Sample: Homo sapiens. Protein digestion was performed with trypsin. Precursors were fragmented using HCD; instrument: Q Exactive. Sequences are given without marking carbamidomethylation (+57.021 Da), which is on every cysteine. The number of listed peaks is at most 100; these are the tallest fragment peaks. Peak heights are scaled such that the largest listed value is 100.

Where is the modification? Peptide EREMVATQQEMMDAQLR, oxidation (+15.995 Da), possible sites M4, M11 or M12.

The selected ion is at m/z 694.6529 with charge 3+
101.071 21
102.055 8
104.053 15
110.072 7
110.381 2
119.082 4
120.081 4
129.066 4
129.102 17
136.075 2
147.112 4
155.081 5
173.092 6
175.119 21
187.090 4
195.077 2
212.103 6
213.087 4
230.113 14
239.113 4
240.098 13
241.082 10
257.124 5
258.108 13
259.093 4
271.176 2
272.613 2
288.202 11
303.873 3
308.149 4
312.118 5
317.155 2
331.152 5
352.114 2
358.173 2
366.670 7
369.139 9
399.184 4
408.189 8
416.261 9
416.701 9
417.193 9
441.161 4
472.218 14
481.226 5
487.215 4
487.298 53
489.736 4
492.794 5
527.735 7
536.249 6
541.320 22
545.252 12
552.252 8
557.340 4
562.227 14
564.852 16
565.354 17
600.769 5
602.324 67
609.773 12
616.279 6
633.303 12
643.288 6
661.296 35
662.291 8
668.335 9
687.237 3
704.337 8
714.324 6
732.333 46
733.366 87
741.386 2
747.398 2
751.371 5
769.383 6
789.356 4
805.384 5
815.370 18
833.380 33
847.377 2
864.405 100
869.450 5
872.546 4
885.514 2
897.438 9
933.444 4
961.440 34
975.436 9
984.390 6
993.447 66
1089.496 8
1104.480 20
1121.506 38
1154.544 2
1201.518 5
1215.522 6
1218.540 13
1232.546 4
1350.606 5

What is seen for b6 at 732.333, y7 at 864.405 and y8 at 993.447 fits M4 and does not fit M11. The ions y6 at 733.366, y7 at 864.405 and y8 at 993.447 fit M4 and not M12. The answer is M4, corresponding to EREM(+15.99)VATQQEMMDAQLR.

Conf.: 0.98
Fragment matches:
m/z 175.12: y1
m/z 288.20: y2
m/z 416.26: y3
m/z 487.30: y4
m/z 602.32: y5
m/z 733.37: y6
m/z 864.41: y7
m/z 993.45: y8
m/z 1121.51: y9
m/z 1350.61: y11
m/z 562.23: b4
m/z 661.30: b5
m/z 331.15: b5 2+
m/z 732.33: b6
m/z 366.67: b6 2+
m/z 833.38: b7
m/z 417.19: b7 2+
m/z 961.44: b8
m/z 481.23: b8 2+
m/z 1089.50: b9
m/z 545.25: b9 2+
m/z 1218.54: b10
m/z 609.77: b10 2+
m/z 271.18: y2-NH3
m/z 847.38: y7-NH3
m/z 975.44: y8-H2O
m/z 1104.48: y9-NH3
m/z 552.25: y9-H2O 2+
m/z 1232.55: y10-NH3
m/z 616.28: y10-H2O 2+
m/z 272.61: b4-H2O 2+
m/z 643.29: b5-H2O
m/z 668.34: b6-CH4SO
m/z 714.32: b6-H2O
m/z 769.38: b7-CH4SO
m/z 815.37: b7-H2O
m/z 408.19: b7-H2O 2+
m/z 897.44: b8-CH4SO
m/z 472.22: b8-H2O 2+
m/z 536.25: b9-H2O 2+
m/z 1154.54: b10-CH4SO
m/z 1201.52: b10-NH3
m/z 600.77: b10-H2O 2+
m/z 102.06: a1
m/z 633.30: a5
m/z 704.34: a6
m/z 805.38: a7
m/z 933.44: a8
m/z 155.08: internal AT-H2O
m/z 173.09: internal AT
m/z 212.10: internal TQ-H2O
m/z 230.11: internal TQ
m/z 240.10: internal QE-H2O
m/z 257.12: internal QQ
m/z 258.11: internal QE
m/z 358.17: internal TQQ
m/z 487.22: internal TQQE
m/z 101.07: imm. Q
m/z 104.05: imm. M